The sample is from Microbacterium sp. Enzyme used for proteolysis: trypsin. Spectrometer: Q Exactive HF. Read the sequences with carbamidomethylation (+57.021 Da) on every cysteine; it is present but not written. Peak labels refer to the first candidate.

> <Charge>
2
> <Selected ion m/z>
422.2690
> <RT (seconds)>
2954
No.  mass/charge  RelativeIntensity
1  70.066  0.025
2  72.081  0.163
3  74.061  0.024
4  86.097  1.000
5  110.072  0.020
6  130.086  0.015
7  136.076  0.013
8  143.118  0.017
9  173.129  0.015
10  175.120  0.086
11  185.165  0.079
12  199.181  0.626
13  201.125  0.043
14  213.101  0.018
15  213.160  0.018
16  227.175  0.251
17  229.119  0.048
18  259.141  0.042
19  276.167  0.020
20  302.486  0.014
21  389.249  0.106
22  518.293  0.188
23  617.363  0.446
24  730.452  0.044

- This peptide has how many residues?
  The peptide has 7 residues.

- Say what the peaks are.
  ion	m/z
immonium V	72.081
immonium T	74.061
immonium L/I	86.097
y1	175.120
internal LV-CO	185.165
a2	199.181
internal VE-CO	201.125
internal LV	213.160
b2	227.175
internal VE	229.119
y2-NH3	259.141
y2	276.167
y3	389.249
y4	518.293
y5	617.363
y6	730.452

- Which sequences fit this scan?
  {"LLVELTR": "99%"}

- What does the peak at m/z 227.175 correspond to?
  m/z 227.175 is b2: the first 2 residues (LL), charge 1+.

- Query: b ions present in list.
  b2.